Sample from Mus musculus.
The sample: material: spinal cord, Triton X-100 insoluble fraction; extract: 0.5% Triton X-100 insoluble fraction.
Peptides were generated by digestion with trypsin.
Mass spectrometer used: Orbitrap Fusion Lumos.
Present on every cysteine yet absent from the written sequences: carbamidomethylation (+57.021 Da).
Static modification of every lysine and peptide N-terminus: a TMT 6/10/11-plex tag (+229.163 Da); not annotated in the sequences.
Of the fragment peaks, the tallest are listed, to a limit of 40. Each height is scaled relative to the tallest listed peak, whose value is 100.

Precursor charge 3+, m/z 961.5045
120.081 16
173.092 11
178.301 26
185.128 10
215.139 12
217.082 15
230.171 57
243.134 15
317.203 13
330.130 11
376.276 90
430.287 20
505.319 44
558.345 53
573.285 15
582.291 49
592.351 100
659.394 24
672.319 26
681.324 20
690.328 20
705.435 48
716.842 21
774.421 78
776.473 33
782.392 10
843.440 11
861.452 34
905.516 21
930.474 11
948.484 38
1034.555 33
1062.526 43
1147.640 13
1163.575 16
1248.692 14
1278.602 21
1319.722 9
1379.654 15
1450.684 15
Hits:
1. SLQTDSSNTDTALATLEEALSEK - almost certain, 99%
Precursor error: +3.7 ppm | Bonds covered: 22 of 22 | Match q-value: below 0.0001 | Species: Mus musculus | Precursor neutral mass: 2881.492 Da | Residues whose order the peaks leave open: none
Fragment annotation:
120.081 16 ?
173.092 11 int(TA)
178.301 26 ?
185.128 10 int(AL)
215.139 12 int(TL)
217.082 15 int(TD)
230.171 57 cleaved tag
243.134 15 int(LE)
317.203 13 b1
330.130 11 int(EEA)
376.276 90 y1
430.287 20 b2
505.319 44 y2
558.345 53 b3
573.285 15 ?
582.291 49 ?
592.351 100 y3
659.394 24 b4
672.319 26 ?
681.324 20 ?
690.328 20 ?
705.435 48 y4
716.842 21 ?
774.421 78 b5
776.473 33 y5
782.392 10 ?
843.440 11 b6-H2O
861.452 34 b6
905.516 21 y6
930.474 11 b7-H2O
948.484 38 b7
1034.555 33 y7
1062.526 43 b8
1147.640 13 y8
1163.575 16 b9
1248.692 14 y9
1278.602 21 b10
1319.722 9 y10
1379.654 15 b11
1450.684 15 b12